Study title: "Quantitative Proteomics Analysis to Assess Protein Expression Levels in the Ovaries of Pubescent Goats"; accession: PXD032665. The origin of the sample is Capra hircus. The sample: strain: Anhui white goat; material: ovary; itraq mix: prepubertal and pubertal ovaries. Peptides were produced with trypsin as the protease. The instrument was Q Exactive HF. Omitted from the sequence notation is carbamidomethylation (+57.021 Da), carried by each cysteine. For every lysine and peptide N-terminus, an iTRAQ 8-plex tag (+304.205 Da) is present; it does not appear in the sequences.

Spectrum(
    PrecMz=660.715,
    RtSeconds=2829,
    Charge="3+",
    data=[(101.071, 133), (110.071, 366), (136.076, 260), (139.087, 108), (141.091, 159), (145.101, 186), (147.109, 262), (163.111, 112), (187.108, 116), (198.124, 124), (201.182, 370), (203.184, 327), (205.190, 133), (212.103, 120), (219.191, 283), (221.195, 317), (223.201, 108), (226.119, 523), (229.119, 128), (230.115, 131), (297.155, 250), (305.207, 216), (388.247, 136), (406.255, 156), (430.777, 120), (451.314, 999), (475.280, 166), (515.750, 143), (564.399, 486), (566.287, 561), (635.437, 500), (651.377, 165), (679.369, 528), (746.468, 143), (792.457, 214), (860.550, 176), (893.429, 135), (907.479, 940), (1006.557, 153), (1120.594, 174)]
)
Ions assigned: 101.07 [Q immonium] | 198.12 [internal PQ-CO] | 212.10 [internal NP] | 226.12 [internal PQ] | 229.12 [internal LD] | 297.16 [internal PQA] | 406.26 [b1] | 430.78 [y5++] | 451.31 [y1] | 564.40 [y2] | 566.29 [b2] | 635.44 [y3] | 651.38 [a3] | 679.37 [b3] | 746.47 [y4-NH3] | 792.46 [b4] | 860.55 [y5] | 907.48 [b5] | 1006.56 [b6] | 1120.59 [b7]
Peptide matches: {"TCILDVNPQALK": "99%"}
Modified residues: only the fixed ones
Calculated mass: 1979.1335 Da
Backbone bonds with an ion: 10 of 11
Measured neutral mass: 1979.123 Da